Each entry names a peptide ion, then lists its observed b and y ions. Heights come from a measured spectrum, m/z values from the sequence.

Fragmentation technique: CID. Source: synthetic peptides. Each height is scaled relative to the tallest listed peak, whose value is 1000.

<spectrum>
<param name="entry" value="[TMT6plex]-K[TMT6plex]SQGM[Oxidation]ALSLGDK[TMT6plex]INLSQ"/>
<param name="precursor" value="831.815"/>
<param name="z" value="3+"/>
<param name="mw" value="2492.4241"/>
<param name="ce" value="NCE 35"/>
<mz_array>401.763 430.274 503.791 539.310 587.428 595.852 639.368 695.910 724.421 744.435 781.934 802.519 931.577 960.563 1017.105 1046.604 1074.127 1077.613 1103.626 1130.669 1174.185 1190.697 1216.710 1303.742</mz_array>
<intensity_array>67 133 267 400 133 533 667 600 333 267 1000 67 667 400 333 200 333 67 800 333 200 133 267 400</intensity_array>
<ion>"b(3)²⁺" "b(4)²⁺" "b(5)²⁺" "b(6)²⁺" "b(1)" "b(7)²⁺" "b(8)²⁺" "b(9)²⁺" "b(10)²⁺" "y(12)²⁺" "b(11)²⁺" "b(3)" "y(6)" "b(12)²⁺" "b(13)²⁺" "y(7)" "b(14)²⁺" "b(6)" "y(8)" "b(15)²⁺" "b(16)²⁺" "b(7)" "y(9)" "y(10)"</ion>
</spectrum>

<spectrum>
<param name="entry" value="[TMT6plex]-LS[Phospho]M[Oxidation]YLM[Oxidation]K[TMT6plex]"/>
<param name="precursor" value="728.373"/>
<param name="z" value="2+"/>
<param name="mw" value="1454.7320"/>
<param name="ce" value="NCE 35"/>
<mz_array>343.254 376.276 473.751 510.253 523.311 636.395 657.288 799.459 820.351 933.435 946.494 1080.471 1113.492</mz_array>
<intensity_array>450 510 20 380 360 370 190 420 320 530 1000 200 170</intensity_array>
<ion>"b(1)" "y(1)" "y(5)²⁺" "b(2)" "y(2)" "y(3)" "b(3)" "y(4)" "b(4)" "b(5)" "y(5)" "b(6)" "y(6)"</ion>
</spectrum>

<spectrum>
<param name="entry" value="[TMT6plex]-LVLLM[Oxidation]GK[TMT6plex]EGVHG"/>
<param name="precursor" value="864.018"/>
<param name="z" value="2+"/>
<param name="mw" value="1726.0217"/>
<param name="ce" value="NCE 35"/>
<mz_array>343.254 369.188 442.323 498.231 530.276 555.407 586.818 615.406 643.360 668.491 679.928 692.895 708.438 757.973 815.526 826.502 912.510 1059.545 1172.630 1229.806 1285.714 1358.848 1384.782 1415.870 1514.938</mz_array>
<intensity_array>90 20 110 30 30 110 30 40 20 230 1000 100 90 250 80 860 140 50 50 20 50 40 60 10 50</intensity_array>
<ion>"b(1)" "y(4)" "b(2)" "y(5)" "y(8)²⁺" "b(3)" "y(9)²⁺" "b(7)²⁺" "y(10)²⁺" "b(4)" "b(8)²⁺" "y(11)²⁺" "b(9)²⁺" "b(10)²⁺" "b(5)" "b(11)²⁺" "y(7)" "y(8)" "y(9)" "b(7)" "y(10)" "b(8)" "y(11)" "b(9)" "b(10)"</ion>
</spectrum>

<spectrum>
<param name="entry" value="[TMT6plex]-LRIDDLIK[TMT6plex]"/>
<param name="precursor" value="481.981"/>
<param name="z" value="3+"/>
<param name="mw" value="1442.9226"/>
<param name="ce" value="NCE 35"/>
<mz_array>250.181 364.237 376.276 421.750 489.360 534.834 602.444 717.471</mz_array>
<intensity_array>30 590 170 1000 100 30 350 190</intensity_array>
<ion>"b(2)²⁺" "b(4)²⁺" "y(1)" "b(5)²⁺" "y(2)" "b(7)²⁺" "y(3)" "y(4)"</ion>
</spectrum>

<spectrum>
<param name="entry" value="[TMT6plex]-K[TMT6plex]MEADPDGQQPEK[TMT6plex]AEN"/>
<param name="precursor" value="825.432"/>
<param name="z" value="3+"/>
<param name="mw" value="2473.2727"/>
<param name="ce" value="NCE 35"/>
<mz_array>410.224 424.259 458.750 459.778 517.291 565.818 623.331 651.842 690.398 715.871 721.360 779.900 814.392 878.913 892.948 916.494 918.548 1033.575 1044.552 1229.632 1245.655 1430.735 1441.712 1558.794</mz_array>
<intensity_array>20 50 30 20 1000 20 430 20 30 140 30 390 20 20 20 270 30 110 30 100 20 10 130 20</intensity_array>
<ion>"y(5)²⁺" "b(3)²⁺" "y(6)²⁺" "b(4)²⁺" "b(5)²⁺" "b(6)²⁺" "b(7)²⁺" "b(8)²⁺" "y(4)" "b(9)²⁺" "y(11)²⁺" "b(10)²⁺" "y(13)²⁺" "y(14)²⁺" "b(12)²⁺" "y(6)" "b(4)" "b(5)" "y(7)" "y(9)" "b(7)" "b(9)" "y(11)" "b(10)"</ion>
</spectrum>

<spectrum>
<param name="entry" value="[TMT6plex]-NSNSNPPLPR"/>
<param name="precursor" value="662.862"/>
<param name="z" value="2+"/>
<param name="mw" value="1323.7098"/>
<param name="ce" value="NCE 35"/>
<mz_array>272.172 344.213 431.245 482.309 545.288 579.361 632.320 693.404 746.363 780.436 843.416 894.479 981.511 1053.553 1150.605</mz_array>
<intensity_array>81 135 54 81 135 622 189 81 1000 108 81 108 216 297 81</intensity_array>
<ion>"y(2)" "b(1)" "b(2)" "y(4)" "b(3)" "y(5)" "b(4)" "y(6)" "b(5)" "y(7)" "b(6)" "y(8)" "y(9)" "b(8)" "b(9)"</ion>
</spectrum>